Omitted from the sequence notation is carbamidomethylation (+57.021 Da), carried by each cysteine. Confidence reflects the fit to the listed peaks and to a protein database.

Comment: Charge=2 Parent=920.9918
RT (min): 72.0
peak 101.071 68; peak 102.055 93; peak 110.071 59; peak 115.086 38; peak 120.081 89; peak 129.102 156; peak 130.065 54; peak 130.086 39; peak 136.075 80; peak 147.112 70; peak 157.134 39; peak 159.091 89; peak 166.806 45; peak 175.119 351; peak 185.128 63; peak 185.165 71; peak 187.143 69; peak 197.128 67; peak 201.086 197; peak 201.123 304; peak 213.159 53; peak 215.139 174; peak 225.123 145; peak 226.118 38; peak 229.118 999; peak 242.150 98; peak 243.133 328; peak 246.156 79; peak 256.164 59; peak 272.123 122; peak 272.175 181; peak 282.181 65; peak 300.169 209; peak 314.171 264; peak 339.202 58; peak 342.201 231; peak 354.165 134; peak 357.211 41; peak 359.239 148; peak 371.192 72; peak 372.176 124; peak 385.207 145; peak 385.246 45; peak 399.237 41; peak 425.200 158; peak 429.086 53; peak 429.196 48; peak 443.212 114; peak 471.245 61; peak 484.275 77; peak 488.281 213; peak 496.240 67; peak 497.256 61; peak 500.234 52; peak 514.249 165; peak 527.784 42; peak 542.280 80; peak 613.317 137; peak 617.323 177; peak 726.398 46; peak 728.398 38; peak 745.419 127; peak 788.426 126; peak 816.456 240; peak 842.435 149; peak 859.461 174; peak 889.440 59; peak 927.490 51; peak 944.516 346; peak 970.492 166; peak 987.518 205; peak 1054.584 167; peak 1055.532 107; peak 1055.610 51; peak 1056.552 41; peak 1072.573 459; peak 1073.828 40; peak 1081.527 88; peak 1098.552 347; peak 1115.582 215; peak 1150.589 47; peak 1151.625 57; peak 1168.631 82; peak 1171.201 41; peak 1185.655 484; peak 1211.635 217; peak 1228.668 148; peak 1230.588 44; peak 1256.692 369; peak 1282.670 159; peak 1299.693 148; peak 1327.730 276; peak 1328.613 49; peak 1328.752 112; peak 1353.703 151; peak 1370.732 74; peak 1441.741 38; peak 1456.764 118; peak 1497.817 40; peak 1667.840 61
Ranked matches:
1) (+43.01)-VELEAALQQAKEELAR (0.98)
Molecular formula: C78H133N23O28
Calculated monoisotopic mass: 1839.9690 Da
Error: +0.0 ppm
Explained intensity: 39%
Backbone bonds with an ion: 14 of 15
Taxon: Homo sapiens
Measured neutral mass: 1839.969 Da
Stretches of unproven order: V1-E2
Assigned peaks: 101.071 Q immonium; 102.055 E immonium; 115.086 a1; 175.119 y1; 246.156 y2; 256.164 int(AAL); 272.123 b2; 314.171 int(LEA); 354.165 int(ELE-18); 357.211 a3; 359.239 y3; 372.176 int(ELE); 385.207 b3; 443.212 int(ELEA); 488.281 y4; 496.240 b4-18; 514.249 b4; 527.784 y9-18(2+); 617.323 y5; 728.398 y6-17; 745.419 y6; 816.456 y7; 927.490 y8-17; 944.516 y8; 1072.573 y9; 1168.631 y10-17; 1185.655 y10; 1256.692 y11; 1327.730 y12; 1353.703 b12; 1456.764 y13

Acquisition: Source species: Homo sapiens. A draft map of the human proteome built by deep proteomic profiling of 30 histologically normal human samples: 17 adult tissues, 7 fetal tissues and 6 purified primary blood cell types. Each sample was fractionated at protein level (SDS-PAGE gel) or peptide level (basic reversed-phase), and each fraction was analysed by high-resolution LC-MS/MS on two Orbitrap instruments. Conditions of this sample: clinical group: histologically normal; time: adult; material: esophagus; extract: SDS-PAGE gel protein fractionation; method: gel fractionation, LTQ Orbitrap Velos; fraction: 10. The protease used was trypsin. Fragmentation technique: HCD.